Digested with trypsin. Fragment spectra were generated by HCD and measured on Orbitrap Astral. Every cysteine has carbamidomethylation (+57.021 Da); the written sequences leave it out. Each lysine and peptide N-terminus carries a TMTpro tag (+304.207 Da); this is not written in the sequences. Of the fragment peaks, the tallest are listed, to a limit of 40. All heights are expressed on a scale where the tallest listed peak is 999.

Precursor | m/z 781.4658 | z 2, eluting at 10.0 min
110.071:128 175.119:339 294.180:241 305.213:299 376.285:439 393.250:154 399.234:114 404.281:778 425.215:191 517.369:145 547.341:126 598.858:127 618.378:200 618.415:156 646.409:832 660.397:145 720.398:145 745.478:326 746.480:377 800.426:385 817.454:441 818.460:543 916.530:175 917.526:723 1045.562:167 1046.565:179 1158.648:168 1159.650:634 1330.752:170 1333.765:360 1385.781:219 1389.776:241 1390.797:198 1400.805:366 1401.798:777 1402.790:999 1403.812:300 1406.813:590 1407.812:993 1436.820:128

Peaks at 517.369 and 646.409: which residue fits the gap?
The gap comes to 129.040. The residue that fits is glutamate (E), residue mass 129.043.

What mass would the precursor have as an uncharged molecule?
Multiplying (m/z − 1.00728) by 2 gives a neutral mass of 1560.917 Da.

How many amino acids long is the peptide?
11 amino acid residues.

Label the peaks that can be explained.
646.409 = b3, 404.281 = b1, 817.454 = y7, 376.285 = a1, 800.426 = y7-17, 175.119 = y1, 745.478 = b4, 305.213 = whole tag, 294.180 = int(VPP), 425.215 = y3, 1046.565 = y9+i, 916.530 = y8, 1158.648 = y10, 1045.562 = y9, 618.415 = a3, 393.250 = int(VPPV), 720.398 = y6, 517.369 = b2

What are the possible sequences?
VLEVPPVVYSR [99%]

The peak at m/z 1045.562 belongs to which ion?
That's y9 at m/z 1045.562, in other words the last 9 residues (EVPPVVYSR), charge 1+.

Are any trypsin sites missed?
It has none.

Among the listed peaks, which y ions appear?
y1, y3, y6, y7, y8, y9 and y10.